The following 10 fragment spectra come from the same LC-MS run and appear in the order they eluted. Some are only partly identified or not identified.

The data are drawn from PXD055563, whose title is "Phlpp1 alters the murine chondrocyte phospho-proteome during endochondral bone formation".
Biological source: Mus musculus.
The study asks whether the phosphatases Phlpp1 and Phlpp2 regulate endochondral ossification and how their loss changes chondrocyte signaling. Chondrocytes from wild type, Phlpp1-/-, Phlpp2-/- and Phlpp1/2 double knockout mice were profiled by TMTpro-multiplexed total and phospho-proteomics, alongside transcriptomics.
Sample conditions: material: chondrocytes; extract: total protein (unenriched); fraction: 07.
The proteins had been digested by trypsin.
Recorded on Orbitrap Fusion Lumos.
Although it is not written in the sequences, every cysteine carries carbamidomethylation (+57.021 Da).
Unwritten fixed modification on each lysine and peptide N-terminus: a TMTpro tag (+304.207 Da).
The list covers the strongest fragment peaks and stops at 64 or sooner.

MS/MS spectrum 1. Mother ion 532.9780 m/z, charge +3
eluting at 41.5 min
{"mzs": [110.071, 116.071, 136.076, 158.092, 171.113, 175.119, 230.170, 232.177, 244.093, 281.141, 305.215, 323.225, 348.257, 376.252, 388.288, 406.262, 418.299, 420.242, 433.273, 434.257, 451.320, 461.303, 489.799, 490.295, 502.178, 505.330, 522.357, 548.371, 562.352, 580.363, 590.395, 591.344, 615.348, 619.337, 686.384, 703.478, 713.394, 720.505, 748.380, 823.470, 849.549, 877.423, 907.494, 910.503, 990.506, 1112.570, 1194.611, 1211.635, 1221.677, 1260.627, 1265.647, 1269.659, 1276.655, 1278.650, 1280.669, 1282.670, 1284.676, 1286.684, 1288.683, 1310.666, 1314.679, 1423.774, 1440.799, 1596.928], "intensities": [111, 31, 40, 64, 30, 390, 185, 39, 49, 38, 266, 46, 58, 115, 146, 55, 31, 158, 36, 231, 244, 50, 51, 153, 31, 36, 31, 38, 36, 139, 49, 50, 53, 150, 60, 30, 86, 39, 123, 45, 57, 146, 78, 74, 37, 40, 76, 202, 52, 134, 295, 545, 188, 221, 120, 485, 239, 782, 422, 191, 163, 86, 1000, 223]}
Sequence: ANEEELKR (confidence 99%)
Identified fragments: 158.092 is y1-NH3, 175.119 is y1, 305.215 is whole tag, 348.257 is a1, 376.252 is b1, 489.799 is y5²⁺, 490.295 is b2, 590.395 is y2-NH3, 591.344 is a3, 619.337 is b3, 703.478 is y3-NH3, 720.505 is y3, 748.380 is b4, 849.549 is y4, 877.423 is b5, 990.506 is b6, 1221.677 is y7, 1596.928 is parent

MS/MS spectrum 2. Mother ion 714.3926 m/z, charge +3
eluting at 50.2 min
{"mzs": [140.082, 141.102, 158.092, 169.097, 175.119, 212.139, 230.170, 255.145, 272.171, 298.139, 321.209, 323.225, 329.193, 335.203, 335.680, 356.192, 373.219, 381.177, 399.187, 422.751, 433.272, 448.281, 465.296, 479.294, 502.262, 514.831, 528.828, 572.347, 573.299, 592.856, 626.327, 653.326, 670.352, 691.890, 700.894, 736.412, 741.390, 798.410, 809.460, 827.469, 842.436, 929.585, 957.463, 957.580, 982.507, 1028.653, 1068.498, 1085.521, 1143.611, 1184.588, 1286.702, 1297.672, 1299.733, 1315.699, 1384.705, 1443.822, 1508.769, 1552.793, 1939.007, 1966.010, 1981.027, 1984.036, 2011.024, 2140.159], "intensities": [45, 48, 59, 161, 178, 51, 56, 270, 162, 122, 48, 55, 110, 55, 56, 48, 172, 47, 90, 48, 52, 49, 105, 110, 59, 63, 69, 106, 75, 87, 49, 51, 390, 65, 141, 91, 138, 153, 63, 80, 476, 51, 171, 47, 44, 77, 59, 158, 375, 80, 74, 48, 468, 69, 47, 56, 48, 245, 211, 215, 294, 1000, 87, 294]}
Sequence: QRPASLVQDTAPAETPR (confidence 99%)
Identified fragments: 141.102 is internal-PA-CO, 158.092 is y1-NH3, 169.097 is internal-PA, 175.119 is y1, 255.145 is y2-NH3, 272.171 is y2, 298.139 is internal-PAE, 335.203 is b3-NH3²⁺, 335.680 is y6²⁺, 356.192 is y3-NH3, 373.219 is y3, 399.187 is internal-PAET, 422.751 is b5²⁺, 433.272 is b1, 479.294 is b6²⁺, 502.262 is y4, 528.828 is b7²⁺, 572.347 is b2-NH3, 573.299 is y5, 592.856 is b8²⁺, 653.326 is y6-NH3, 670.352 is y6, 691.890 is b10-H2O²⁺, 700.894 is b10²⁺, 736.412 is b11²⁺, 741.390 is y7, 827.469 is b5-NH3, 842.436 is y8, 929.585 is a6, 957.463 is y9, 957.580 is b6, 1068.498 is y10-NH3, 1085.521 is y10, 1184.588 is y11, 1297.672 is y12, 1299.733 is b9, 1384.705 is y13, 1552.793 is y15

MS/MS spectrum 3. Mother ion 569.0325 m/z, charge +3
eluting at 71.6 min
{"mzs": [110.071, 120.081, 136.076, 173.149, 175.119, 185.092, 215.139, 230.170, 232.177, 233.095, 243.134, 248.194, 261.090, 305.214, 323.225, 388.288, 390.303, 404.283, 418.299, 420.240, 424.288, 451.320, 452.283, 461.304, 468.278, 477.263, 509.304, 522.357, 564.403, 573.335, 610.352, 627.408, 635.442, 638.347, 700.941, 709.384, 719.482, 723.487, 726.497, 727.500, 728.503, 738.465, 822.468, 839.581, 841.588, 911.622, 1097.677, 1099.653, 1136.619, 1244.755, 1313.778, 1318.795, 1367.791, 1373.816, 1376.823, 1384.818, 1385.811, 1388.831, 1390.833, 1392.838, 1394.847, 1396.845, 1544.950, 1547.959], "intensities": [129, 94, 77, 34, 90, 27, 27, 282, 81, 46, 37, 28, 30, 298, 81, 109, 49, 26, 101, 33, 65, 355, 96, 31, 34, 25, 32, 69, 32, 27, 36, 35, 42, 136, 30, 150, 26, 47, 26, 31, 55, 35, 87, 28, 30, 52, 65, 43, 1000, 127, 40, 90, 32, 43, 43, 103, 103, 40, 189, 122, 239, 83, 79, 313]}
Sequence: FGEALKK (confidence 98%)
Identified fragments: 120.081 is imm F, 305.214 is whole tag, 424.288 is a1, 451.320 is y1, 452.283 is b1, 509.304 is b2, 610.352 is a3, 627.408 is y6²⁺, 638.347 is b3, 709.384 is b4, 822.468 is b5

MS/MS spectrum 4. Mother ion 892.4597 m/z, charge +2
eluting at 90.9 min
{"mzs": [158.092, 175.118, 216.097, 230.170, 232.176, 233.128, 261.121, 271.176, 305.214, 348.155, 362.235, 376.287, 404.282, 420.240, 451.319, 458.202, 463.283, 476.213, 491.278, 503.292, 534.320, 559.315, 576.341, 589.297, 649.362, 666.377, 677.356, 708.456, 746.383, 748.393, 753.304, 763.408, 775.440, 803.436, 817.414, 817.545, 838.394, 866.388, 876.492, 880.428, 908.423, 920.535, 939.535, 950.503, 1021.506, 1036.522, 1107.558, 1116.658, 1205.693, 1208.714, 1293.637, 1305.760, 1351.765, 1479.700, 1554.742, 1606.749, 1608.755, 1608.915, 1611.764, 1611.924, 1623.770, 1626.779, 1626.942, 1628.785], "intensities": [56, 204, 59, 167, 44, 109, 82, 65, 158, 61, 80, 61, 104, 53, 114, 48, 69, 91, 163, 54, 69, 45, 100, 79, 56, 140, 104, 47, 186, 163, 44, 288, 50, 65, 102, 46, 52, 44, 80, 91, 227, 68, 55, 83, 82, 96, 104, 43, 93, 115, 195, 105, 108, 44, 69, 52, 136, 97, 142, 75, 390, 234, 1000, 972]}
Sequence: GEWACIPYSQLR (confidence 99%)
Identified fragments: 158.092 is y1-NH3, 175.118 is y1, 271.176 is y2-NH3, 305.214 is whole tag, 348.155 is internal-PYS, 362.235 is b1, 463.283 is a2, 476.213 is internal-PYSQ, 491.278 is b2, 503.292 is y4, 589.297 is internal-PYSQL, 649.362 is a3, 677.356 is b3, 746.383 is y6-NH3, 748.393 is b4, 763.408 is y6, 876.492 is y7, 880.428 is a5, 908.423 is b5, 1021.506 is b6, 1036.522 is y8, 1107.558 is y9, 1293.637 is y10
Further peaks fit a co-eluting peptide: VFDPVPDGVTK, charge 2, m/z 891.52; its peaks: 451.319 is y1, 666.377 is b3, 708.456 is y4, 920.535 is y6, 1116.658 is y8

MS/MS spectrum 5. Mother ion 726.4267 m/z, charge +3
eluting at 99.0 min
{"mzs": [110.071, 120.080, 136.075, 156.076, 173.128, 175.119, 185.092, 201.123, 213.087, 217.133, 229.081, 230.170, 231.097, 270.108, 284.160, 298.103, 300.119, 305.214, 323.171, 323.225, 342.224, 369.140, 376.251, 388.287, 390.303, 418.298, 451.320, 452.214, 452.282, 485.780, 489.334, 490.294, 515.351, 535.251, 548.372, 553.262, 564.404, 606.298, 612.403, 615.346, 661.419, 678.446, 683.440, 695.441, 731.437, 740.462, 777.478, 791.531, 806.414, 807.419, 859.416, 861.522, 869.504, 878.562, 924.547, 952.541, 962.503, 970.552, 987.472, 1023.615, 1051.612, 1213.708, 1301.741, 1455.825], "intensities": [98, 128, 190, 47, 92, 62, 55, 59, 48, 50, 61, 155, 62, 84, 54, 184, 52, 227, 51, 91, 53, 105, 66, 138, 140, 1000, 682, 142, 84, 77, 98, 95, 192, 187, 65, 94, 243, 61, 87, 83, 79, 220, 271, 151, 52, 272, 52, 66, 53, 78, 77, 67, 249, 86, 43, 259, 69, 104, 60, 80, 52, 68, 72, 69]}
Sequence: LPPAGETVTESLNLK (confidence 99%)
Identified fragments: 173.128 is internal-TV-CO, 201.123 is internal-TV, 213.087 is internal-ET-H2O, 231.097 is internal-ET, 305.214 is whole tag, 323.171 is internal-PPAG, 390.303 is a1, 418.298 is b1, 451.320 is y1, 452.214 is internal-PPAGE, 515.351 is b2, 553.262 is internal-PPAGET, 564.404 is y2, 612.403 is b3, 661.419 is y3-NH3, 678.446 is y3, 683.440 is b4, 740.462 is b5, 791.531 is y4, 869.504 is b6, 878.562 is y5, 952.541 is b7-H2O, 970.552 is b7, 1051.612 is b8-H2O

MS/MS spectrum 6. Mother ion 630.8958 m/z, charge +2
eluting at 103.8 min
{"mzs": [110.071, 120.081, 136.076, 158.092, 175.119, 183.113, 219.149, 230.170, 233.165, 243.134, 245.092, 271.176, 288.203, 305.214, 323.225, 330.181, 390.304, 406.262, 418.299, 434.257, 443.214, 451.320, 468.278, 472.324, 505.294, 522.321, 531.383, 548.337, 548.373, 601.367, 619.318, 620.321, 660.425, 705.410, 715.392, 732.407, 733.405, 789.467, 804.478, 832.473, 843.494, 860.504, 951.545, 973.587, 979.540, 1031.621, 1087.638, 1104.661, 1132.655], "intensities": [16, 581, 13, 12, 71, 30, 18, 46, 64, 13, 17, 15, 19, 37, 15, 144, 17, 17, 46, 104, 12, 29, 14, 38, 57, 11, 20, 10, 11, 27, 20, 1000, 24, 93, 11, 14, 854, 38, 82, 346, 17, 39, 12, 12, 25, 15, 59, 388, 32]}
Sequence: LLEEALLR (confidence 45%); IIEEAIIR (confidence 45%)
The sequence fits with Ile and with Leu.
Identified fragments, assuming the first: 158.092 is y1-NH3, 175.119 is y1, 271.176 is y2-NH3, 288.203 is y2, 305.214 is whole tag, 390.304 is a1, 418.299 is b1, 472.324 is y4, 531.383 is b2, 601.367 is y5, 660.425 is b3, 789.467 is b4, 843.494 is y7, 860.504 is b5, 973.587 is b6

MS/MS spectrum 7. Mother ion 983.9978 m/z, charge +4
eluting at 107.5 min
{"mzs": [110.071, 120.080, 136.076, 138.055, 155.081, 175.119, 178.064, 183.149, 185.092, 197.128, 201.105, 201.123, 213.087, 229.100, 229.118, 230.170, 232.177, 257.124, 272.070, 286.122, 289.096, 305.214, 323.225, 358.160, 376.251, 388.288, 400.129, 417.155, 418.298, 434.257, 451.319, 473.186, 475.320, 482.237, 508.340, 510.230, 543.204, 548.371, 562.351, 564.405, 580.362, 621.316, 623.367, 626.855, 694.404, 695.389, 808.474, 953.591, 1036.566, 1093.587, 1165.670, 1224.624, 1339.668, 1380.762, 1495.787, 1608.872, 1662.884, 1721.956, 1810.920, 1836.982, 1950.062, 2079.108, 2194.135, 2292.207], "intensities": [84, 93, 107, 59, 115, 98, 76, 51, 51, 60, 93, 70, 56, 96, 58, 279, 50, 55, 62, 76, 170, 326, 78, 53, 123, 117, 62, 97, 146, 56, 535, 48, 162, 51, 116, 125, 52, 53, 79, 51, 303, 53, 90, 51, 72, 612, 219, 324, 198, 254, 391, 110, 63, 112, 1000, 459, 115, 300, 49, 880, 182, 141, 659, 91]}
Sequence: ESKPDSQDLLDLEDVCQQMGPMIDEK (confidence 99%)
Identified fragments: 155.081 is internal-GP, 185.092 is internal-PD-CO, 201.105 is internal-PM-CO, 201.123 is internal-DL-CO, 213.087 is internal-PD, 229.100 is internal-PM, 229.118 is internal-DL, 257.124 is internal-QQ, 286.122 is internal-MGP, 289.096 is internal-CQ, 305.214 is whole tag, 358.160 is internal-DLE, 417.155 is internal-CQQ, 434.257 is b1, 451.319 is y1, 473.186 is internal-DLED, 543.204 is internal-PDSQD, 562.351 is y2-H2O, 580.362 is y2, 626.855 is b6²⁺, 695.389 is y3, 808.474 is y4, 953.591 is b3, 1036.566 is y6, 1093.587 is y7, 1165.670 is b5, 1224.624 is y8, 1380.762 is b7, 1495.787 is b8, 1608.872 is b9, 1721.956 is b10, 1836.982 is b11, 1950.062 is b12, 2079.108 is b13, 2194.135 is b14

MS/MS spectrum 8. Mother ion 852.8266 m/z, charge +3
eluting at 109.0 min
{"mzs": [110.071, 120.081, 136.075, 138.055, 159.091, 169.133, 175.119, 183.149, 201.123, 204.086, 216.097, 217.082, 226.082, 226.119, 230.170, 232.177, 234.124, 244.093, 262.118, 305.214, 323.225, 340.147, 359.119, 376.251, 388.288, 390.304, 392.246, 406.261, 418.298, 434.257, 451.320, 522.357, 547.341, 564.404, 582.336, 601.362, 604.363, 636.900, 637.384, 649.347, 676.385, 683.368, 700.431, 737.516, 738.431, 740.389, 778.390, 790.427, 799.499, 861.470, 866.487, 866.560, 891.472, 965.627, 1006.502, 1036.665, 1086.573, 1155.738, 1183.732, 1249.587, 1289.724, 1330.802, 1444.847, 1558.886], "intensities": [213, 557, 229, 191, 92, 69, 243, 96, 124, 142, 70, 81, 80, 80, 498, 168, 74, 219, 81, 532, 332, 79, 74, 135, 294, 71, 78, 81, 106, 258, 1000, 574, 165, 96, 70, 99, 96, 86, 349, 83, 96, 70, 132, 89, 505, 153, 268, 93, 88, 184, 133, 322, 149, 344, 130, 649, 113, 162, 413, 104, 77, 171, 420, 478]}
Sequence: KEVAFFNNFLTDAK (confidence 99%)
Identified fragments: 120.081 is imm F, 217.082 is internal-TD, 234.124 is internal-FN-CO, 262.118 is internal-FN, 305.214 is whole tag, 451.320 is y1, 522.357 is y2, 637.384 is y3, 737.516 is b1, 738.431 is y4, 866.560 is b2, 965.627 is b3, 1036.665 is b4, 1155.738 is a5, 1183.732 is b5, 1330.802 is b6, 1444.847 is b7, 1558.886 is b8

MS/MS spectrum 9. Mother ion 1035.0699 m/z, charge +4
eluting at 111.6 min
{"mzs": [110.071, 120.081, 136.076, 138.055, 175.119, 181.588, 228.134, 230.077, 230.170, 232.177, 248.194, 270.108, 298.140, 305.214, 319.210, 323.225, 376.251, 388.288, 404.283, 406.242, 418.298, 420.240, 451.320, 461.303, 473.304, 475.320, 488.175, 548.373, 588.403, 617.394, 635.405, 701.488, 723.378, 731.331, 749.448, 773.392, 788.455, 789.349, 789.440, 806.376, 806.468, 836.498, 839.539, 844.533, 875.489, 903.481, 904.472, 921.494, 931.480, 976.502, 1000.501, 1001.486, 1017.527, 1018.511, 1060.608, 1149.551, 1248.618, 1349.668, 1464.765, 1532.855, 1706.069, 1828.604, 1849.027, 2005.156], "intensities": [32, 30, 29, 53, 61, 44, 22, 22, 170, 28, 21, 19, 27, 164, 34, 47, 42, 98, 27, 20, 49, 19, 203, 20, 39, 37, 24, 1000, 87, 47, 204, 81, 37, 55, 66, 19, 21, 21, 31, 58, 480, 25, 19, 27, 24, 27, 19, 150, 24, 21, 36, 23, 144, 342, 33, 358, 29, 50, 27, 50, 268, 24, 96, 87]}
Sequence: AVLITDGSVLKPDSDQQVSILTVPAEESGSFAVR (confidence 90%)
Identified fragments: 120.081 is imm F, 175.119 is y1, 298.140 is internal-PAE, 305.214 is whole tag, 376.251 is b1, 475.320 is b2, 588.403 is b3, 701.488 is b4, 723.378 is y7, 844.533 is b11-H2O²⁺, 1060.608 is b15²⁺, 1149.551 is y11, 1248.618 is y12, 1349.668 is y13, 1706.069 is b11

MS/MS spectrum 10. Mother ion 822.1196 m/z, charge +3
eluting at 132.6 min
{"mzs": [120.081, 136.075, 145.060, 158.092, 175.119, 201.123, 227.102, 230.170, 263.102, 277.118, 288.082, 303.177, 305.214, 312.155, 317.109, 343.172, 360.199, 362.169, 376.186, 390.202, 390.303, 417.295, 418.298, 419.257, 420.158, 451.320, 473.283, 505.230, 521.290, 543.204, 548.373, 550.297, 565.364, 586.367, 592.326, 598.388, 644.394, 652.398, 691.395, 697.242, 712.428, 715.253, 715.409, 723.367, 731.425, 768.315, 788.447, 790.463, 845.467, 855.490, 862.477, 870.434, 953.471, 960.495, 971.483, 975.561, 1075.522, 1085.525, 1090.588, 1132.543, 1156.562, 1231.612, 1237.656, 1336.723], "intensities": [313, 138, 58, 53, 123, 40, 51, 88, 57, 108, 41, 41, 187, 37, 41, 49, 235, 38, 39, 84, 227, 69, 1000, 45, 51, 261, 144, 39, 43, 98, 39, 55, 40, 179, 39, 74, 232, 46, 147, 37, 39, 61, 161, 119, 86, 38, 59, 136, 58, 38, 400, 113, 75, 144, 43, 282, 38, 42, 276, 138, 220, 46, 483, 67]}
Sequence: AESMFTNAVQILEQFK (confidence 99%)
Identified fragments: 120.081 is imm F, 305.214 is whole tag, 451.320 is y1, 592.326 is b3, 598.388 is y2, 723.367 is b4, 855.490 is y4, 870.434 is b5, 953.471 is b6-H2O, 971.483 is b6, 1085.525 is b7, 1156.562 is b8